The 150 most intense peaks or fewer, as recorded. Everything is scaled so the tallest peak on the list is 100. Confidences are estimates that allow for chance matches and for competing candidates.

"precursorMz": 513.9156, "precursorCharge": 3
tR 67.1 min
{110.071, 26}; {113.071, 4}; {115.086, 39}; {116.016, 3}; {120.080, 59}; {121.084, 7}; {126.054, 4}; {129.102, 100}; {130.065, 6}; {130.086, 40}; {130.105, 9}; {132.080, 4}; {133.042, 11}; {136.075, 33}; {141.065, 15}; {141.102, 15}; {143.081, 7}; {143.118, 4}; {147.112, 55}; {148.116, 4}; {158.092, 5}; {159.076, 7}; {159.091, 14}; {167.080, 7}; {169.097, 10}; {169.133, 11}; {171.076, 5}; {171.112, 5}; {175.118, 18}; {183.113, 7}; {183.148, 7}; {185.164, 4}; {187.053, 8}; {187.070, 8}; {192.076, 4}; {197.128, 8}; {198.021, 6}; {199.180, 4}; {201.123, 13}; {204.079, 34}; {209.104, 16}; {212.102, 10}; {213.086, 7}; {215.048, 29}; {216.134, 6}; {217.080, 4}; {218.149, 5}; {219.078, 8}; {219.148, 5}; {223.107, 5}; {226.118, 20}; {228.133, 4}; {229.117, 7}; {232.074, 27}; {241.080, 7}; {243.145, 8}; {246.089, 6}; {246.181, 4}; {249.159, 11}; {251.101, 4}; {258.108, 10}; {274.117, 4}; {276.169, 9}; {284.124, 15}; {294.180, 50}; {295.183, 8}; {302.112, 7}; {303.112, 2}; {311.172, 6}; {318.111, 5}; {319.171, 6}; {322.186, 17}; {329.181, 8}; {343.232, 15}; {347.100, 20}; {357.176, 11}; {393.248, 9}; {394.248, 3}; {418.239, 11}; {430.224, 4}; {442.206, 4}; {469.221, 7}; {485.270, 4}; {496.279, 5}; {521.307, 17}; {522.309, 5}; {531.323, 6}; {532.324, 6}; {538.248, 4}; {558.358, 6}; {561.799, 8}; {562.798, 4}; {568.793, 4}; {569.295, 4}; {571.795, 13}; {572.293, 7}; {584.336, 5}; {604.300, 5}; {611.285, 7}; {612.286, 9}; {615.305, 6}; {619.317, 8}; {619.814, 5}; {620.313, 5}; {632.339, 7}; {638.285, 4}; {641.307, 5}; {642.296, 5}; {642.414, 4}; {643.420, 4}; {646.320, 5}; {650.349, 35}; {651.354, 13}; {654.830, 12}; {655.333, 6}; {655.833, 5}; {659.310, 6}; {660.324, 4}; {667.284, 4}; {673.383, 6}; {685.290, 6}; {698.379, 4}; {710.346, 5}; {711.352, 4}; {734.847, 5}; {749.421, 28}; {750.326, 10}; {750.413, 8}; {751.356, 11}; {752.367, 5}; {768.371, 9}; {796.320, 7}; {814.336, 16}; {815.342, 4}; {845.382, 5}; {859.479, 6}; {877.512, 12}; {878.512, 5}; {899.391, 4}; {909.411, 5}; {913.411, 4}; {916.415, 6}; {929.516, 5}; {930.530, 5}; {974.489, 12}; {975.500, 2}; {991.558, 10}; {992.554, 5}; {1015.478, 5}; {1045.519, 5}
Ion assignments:
147.112 → y1+
294.180 → y2+
393.248 → y3+
197.128 → y3++
521.307 → y5+
650.349 → y6+
749.421 → y7+
877.512 → y8+
991.558 → y9+
496.279 → y9++
561.799 → y10++
619.317 → y11++
654.830 → y12++
734.847 → y13++
232.074 → b2+
129.102 → y1-H2O+
130.086 → y1-NH3+
276.169 → y2-H2O+
632.339 → y6-H2O+
646.320 → y12-NH3++
204.079 → a2+
228.133 → int GAV
258.108 → int EGA
318.111 → int ADM
347.100 → int C[+57.0215]AD
357.176 → int VEGA
120.080 → immonium F
133.042 → immonium C(cam)
121.084 → immonium F iso1
130.105 → y1-H2O+ iso1
148.116 → y1+ iso1
295.183 → y2+ iso1
394.248 → y3+ iso1
522.309 → y5+ iso1
619.814 → y11++ iso1
620.313 → y11++ iso2
651.354 → y6+ iso1
655.333 → y12++ iso1
655.833 → y12++ iso2
878.512 → y8+ iso1
992.554 → y9+ iso1
Rank 1: AC[+57.0215]ADMNKVEGAVFK (confident, 99%)
Formula: C65H106N18O21S2
Theoretical neutral mass: 1538.7221 Da
Precursor error: +1.8 ppm
Protein match: DUOX (MEDL_49121, A0A8S3TS27)
Location: 1033-1046
Species: Mytilus edulis
Order not fixed by the main ion series: G10-A11

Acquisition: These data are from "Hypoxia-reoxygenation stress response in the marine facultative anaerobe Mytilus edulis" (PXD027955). Organism: Mytilus edulis. Experimental condition: material: digestive gland mitochondria; extract: phosphoprotein enrichment; treatment: normoxic control. The digesting enzyme was trypsin. Instrument used: Q Exactive.